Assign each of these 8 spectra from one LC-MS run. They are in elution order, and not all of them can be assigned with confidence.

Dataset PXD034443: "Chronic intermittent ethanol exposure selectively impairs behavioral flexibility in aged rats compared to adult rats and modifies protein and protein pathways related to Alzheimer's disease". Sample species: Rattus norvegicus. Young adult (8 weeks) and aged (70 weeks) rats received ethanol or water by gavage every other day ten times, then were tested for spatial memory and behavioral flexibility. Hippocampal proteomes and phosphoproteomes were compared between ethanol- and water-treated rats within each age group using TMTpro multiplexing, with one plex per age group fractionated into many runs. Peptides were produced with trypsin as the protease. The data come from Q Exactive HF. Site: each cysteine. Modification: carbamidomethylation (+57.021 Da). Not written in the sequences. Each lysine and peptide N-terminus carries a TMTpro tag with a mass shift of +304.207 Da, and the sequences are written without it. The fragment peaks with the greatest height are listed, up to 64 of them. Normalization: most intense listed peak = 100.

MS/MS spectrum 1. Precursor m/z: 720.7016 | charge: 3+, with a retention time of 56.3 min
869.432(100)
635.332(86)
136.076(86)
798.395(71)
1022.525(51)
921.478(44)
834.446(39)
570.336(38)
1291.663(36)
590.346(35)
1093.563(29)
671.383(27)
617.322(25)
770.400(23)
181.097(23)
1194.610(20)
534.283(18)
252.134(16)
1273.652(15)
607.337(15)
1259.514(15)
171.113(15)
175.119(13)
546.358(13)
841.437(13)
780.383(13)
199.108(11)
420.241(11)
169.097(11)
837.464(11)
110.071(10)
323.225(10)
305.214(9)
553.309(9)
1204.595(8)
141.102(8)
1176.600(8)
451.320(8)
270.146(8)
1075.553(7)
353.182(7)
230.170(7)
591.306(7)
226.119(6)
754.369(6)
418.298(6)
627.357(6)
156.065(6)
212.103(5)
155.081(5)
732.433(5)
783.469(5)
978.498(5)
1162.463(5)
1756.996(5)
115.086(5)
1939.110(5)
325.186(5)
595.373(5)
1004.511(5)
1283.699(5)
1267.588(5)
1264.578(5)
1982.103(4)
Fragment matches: 175.12 [y1]; 570.34 [y5]; 671.38 [y6]; 834.45 [y7]; 921.48 [y8]; 1022.53 [y9]; 1093.56 [y10]; 1194.61 [y11]; 1291.66 [y12]; 420.24 [b1]; 534.28 [b2]; 635.33 [b3]; 798.40 [b4]; 869.43 [b5]; 553.31 [y5-NH3]; 1004.51 [y9-H2O]; 1075.55 [y10-H2O]; 1176.60 [y11-H2O]; 1273.65 [y12-H2O]; 617.32 [b3-H2O]; 780.38 [b4-H2O]; 607.34 [a3]; 770.40 [a4]; 841.44 [a5]; 141.10 [AP-CO internal]; 169.10 [AP internal]; 171.11 [PT-CO internal]; 181.10 [PT-H2O internal]; 199.11 [PT internal]; 212.10 [PN internal]; 252.13 [APT-H2O internal]; 270.15 [APT internal]; 325.19 [PNL internal]; 136.08 [imm Y]; 305.21 [whole tag]
Possible peptides: {"N(deam)NTYAPTATSYTPNLAR": "good", "NN(deam)TYAPTATSYTPNLAR": "speculative"}

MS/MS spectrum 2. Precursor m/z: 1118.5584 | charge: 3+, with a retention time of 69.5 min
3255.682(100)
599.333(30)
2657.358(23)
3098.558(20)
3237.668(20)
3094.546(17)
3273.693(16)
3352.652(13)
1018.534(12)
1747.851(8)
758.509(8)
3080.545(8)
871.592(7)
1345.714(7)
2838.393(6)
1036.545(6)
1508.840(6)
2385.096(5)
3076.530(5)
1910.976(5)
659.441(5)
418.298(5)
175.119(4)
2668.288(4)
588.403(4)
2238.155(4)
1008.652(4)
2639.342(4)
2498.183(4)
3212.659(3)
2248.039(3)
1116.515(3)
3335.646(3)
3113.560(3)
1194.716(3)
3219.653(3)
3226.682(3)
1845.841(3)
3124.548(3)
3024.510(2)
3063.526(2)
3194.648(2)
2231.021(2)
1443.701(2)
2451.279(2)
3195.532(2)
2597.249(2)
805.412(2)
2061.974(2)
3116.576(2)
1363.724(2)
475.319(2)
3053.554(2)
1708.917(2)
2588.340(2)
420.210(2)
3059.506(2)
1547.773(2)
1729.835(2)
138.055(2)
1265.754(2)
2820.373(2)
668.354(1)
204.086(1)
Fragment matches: 175.12 [y1]; 599.33 [y5]; 1116.52 [y9]; 1443.70 [y12]; 1845.84 [y16]; 418.30 [b1]; 475.32 [b2]; 588.40 [b3]; 659.44 [b4]; 758.51 [b5]; 871.59 [b6]; 1008.65 [b7]; 1194.72 [b9]; 1265.75 [b10]; 1508.84 [b12]; 1708.92 [b14]; 1910.98 [b16]; 2238.16 [b19]; 2451.28 [b21]; 2588.34 [b22]; 668.35 [y6-H3PO4]; 805.41 [y7-H3PO4]; 1018.53 [y9-H3PO4]; 1345.71 [y12-H3PO4]; 1547.77 [y14-H3PO4]; 1747.85 [y16-H3PO4]; 2061.97 [y19-H3PO4]; 2248.04 [y21-H3PO4]; 2385.10 [y22-H3PO4]; 2498.18 [y23-H3PO4]; 2597.25 [y24-H3PO4]; 2668.29 [y25-H3PO4]; 2838.39 [y27-H3PO4]; 2657.36 [b23-H3PO4]
Possible peptides: {"LGIAVIHGEAQDAESDLVDGRHS(ph)PPMVR": "firm"}

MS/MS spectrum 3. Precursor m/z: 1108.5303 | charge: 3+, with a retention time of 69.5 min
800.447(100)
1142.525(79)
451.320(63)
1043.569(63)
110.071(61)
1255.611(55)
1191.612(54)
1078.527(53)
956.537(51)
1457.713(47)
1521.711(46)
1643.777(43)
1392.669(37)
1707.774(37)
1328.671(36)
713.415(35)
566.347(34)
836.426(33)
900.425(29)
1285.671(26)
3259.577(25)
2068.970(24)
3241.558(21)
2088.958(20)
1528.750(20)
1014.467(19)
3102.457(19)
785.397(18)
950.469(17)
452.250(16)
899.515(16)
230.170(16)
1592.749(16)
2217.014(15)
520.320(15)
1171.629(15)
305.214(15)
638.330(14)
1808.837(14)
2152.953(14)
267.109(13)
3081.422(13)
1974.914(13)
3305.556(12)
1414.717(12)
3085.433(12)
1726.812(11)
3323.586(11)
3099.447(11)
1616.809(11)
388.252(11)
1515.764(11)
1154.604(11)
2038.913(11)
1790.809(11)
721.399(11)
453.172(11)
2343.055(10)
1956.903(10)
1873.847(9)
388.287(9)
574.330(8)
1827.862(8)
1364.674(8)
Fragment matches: 451.32 [y1]; 566.35 [y2]; 713.42 [y3]; 800.45 [y4]; 899.52 [y5]; 956.54 [y6]; 1043.57 [y7]; 1171.63 [y8]; 1285.67 [y9]; 1414.72 [y10]; 1515.76 [y11]; 1616.81 [y12]; 2068.97 [y16]; 452.25 [b1]; 638.33 [b2]; 785.40 [b3]; 900.43 [b4]; 1014.47 [b5]; 1142.53 [b6]; 1255.61 [b7]; 1392.67 [b8]; 1521.71 [b9]; 1592.75 [b10]; 1707.77 [b11]; 1808.84 [b12]; 2038.91 [b14]; 2152.95 [b15]; 1154.60 [y8-NH3]; 574.33 [b2-CH4SO]; 721.40 [b3-CH4SO]; 836.43 [b4-CH4SO]; 950.47 [b5-CH4SO]; 1078.53 [b6-CH4SO]; 1191.61 [b7-CH4SO]; 1328.67 [b8-CH4SO]; 1457.71 [b9-CH4SO]; 1528.75 [b10-CH4SO]; 1643.78 [b11-CH4SO]; 1790.81 [b12-H2O]; 1974.91 [b14-CH4SO]; 2088.96 [b15-CH4SO]; 2217.01 [b16-CH4SO]; 1364.67 [a8]; 3323.59 [prec]; 267.11 [HE internal]; 453.17 [HEAD internal]; 110.07 [imm H]; 305.21 [whole tag]
Possible peptides: {"M(ox)WFDNQIHEADTTENQSGVSFDK": "good"}

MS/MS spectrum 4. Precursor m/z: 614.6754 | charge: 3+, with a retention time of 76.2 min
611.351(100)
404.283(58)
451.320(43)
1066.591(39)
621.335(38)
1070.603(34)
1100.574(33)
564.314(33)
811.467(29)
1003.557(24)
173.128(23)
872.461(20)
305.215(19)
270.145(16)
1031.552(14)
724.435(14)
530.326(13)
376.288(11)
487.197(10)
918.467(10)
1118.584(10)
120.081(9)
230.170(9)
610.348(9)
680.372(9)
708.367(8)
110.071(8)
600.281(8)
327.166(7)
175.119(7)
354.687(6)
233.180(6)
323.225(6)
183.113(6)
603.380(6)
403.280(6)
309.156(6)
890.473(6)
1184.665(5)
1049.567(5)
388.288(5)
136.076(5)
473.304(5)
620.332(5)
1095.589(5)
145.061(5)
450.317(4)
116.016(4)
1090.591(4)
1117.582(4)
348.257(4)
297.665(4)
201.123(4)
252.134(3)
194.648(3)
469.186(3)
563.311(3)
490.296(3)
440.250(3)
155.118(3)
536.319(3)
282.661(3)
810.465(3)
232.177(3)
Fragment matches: 451.32 [y1]; 611.35 [y2]; 724.44 [y3]; 811.47 [y4]; 404.28 [b1]; 564.31 [b2]; 621.34 [b3]; 708.37 [b4]; 918.47 [b6]; 1031.55 [b7]; 1118.58 [b8]; 297.67 [y2-NH3²⁺]; 1100.57 [b8-H2O]; 376.29 [a1]; 536.32 [a2]; 680.37 [a4]; 890.47 [a6]; 1003.56 [a7]; 1090.59 [a8]; 145.06 [GS internal]; 173.13 [LS-CO internal]; 183.11 [LS-H2O internal]; 201.12 [LS internal]; 305.22 [whole tag]
Possible peptides: {"VCGSN(-nh3)LLSICK": "fair"}

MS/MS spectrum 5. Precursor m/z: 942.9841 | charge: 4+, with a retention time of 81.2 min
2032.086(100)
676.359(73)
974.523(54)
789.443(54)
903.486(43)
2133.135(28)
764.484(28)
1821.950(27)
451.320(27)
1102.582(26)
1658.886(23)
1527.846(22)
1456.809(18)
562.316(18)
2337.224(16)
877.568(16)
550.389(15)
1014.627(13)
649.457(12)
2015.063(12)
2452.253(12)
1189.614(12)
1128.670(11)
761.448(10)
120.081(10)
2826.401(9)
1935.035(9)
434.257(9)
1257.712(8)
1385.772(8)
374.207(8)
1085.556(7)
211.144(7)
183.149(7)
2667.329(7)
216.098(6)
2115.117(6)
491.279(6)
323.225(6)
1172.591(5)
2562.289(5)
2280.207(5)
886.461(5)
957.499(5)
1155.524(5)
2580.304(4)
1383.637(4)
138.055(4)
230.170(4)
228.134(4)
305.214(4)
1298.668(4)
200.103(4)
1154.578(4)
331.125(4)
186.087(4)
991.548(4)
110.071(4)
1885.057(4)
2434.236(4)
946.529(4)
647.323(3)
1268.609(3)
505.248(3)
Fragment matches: 451.32 [y1]; 550.39 [y2]; 649.46 [y3]; 764.48 [y4]; 877.57 [y5]; 1014.63 [y6]; 1128.67 [y7]; 1257.71 [y8]; 1385.77 [y9]; 1456.81 [y10]; 1527.85 [y11]; 1658.89 [y12]; 1821.95 [y13]; 1935.04 [y14]; 2032.09 [y15]; 2133.14 [y16]; 2280.21 [y17]; 2337.22 [y18]; 2452.25 [y19]; 2580.30 [y20]; 2667.33 [y21]; 434.26 [b1]; 491.28 [b2]; 562.32 [b3]; 676.36 [b4]; 789.44 [b5]; 903.49 [b6]; 974.52 [b7]; 1102.58 [b8]; 1189.61 [b9]; 2015.06 [y15-NH3]; 2115.12 [y16-H2O]; 2434.24 [y19-H2O]; 2562.29 [y20-H2O]; 886.46 [b6-NH3]; 957.50 [b7-NH3]; 1085.56 [b8-NH3]; 1172.59 [b9-NH3]; 761.45 [a5]; 946.53 [a7]; 183.15 [PL-CO internal]; 186.09 [AN internal]; 200.10 [AQ internal]; 211.14 [PL internal]; 216.10 [QS internal]; 228.13 [NI internal]; 331.13 [SQN(deam) internal]; 374.21 [PLY internal]; 505.25 [PLYM internal]; 647.32 [PLYMAA internal]; 110.07 [imm H]; 120.08 [imm F]; 305.21 [whole tag]
Possible peptides: {"EGANINAQSQN(deam)GFTPLYMAAQENHIDVVK": "good"}

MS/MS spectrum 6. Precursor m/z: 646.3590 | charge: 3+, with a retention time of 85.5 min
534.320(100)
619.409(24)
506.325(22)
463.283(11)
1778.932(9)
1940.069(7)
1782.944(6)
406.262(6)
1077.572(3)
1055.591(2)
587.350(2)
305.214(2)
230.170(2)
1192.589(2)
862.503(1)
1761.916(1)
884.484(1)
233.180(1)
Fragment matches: 587.35 [y5]; 406.26 [b1]; 463.28 [b2]; 534.32 [b3]; 506.33 [a3]; 305.21 [whole tag]
Possible peptides: {"TGAIVDVPVGDELLGR with a sodium ion in place of a proton (+21.982 Da) (unlocalised)": "tentative"}

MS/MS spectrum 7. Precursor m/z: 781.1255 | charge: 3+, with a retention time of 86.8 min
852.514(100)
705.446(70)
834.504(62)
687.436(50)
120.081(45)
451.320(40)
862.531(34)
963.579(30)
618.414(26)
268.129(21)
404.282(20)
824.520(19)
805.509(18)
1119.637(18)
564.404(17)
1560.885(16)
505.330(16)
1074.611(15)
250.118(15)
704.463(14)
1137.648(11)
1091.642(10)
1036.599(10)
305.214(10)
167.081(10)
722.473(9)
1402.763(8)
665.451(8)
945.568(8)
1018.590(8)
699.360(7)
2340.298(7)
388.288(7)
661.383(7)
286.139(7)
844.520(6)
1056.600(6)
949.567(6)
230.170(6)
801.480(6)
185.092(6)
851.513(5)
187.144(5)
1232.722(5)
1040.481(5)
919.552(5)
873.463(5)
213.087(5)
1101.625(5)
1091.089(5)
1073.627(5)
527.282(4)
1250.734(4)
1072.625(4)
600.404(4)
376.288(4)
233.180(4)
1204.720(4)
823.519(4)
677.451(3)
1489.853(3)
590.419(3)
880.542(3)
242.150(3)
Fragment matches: -
Possible peptides: unidentified

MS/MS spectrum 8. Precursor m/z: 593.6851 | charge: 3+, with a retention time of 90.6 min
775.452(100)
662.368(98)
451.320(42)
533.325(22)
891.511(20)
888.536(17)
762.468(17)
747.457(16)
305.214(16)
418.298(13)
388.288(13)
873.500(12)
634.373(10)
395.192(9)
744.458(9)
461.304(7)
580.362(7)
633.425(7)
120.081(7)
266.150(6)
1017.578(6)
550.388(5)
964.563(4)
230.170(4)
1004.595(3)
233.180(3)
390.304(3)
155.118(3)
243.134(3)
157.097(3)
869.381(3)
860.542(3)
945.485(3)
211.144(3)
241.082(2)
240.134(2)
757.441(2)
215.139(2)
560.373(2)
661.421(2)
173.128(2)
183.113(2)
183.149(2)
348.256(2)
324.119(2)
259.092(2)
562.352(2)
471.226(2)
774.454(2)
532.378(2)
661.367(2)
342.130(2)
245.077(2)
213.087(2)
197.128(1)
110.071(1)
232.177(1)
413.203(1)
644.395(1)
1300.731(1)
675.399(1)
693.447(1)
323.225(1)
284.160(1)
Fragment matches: 451.32 [y1]; 550.39 [y2]; 633.43 [y3]; 762.47 [y4]; 891.51 [y5]; 1004.60 [y6]; 418.30 [b1]; 533.33 [b2]; 662.37 [b3]; 775.45 [b4]; 888.54 [b5]; 1017.58 [b6]; 532.38 [y2-H2O]; 744.46 [y4-H2O]; 873.50 [y5-H2O]; 757.44 [b4-H2O]; 390.30 [a1]; 634.37 [a3]; 747.46 [a4]; 860.54 [a5]; 155.12 [T(-h2o)V-CO internal]; 183.11 [T(-h2o)V internal]; 213.09 [ET(-h2o) internal]; 215.14 [EL-CO internal]; 241.08 [EE-H2O internal]; 243.13 [EL internal]; 245.08 [DE internal]; 259.09 [EE internal]; 324.12 [EET(-h2o)-H2O internal]; 342.13 [EET(-h2o) internal]; 305.21 [whole tag]
Possible peptides: {"IDELIEET(-h2o)VK": "good"}